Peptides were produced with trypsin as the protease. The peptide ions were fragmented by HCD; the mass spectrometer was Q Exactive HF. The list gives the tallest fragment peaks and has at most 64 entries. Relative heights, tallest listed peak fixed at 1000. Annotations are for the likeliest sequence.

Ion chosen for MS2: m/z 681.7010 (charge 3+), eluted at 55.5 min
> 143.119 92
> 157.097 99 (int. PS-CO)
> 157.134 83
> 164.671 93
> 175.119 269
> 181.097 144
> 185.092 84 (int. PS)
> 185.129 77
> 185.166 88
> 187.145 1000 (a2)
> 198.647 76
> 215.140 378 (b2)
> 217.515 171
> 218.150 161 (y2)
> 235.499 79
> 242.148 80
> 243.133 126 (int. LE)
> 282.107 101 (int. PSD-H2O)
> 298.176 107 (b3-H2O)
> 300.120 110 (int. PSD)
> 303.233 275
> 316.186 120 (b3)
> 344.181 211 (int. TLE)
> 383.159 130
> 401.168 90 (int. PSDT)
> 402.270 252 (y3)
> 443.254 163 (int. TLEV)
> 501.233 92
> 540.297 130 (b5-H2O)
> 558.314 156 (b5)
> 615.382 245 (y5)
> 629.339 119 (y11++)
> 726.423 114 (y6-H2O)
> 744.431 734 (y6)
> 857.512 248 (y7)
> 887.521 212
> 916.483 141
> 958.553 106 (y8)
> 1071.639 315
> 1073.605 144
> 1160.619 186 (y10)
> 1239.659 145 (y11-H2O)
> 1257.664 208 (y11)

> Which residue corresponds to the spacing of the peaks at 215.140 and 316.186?
They sit 101.046 apart, and that matches threonine (T) (residue mass 101.048).

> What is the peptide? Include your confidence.
1) TITLEVEPSDTIENVK[Propionyl]AK: highly likely

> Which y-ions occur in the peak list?
y2, y3, y5, y6, y7, y8, y10 and y11.

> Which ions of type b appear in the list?
b2, b3 and b5.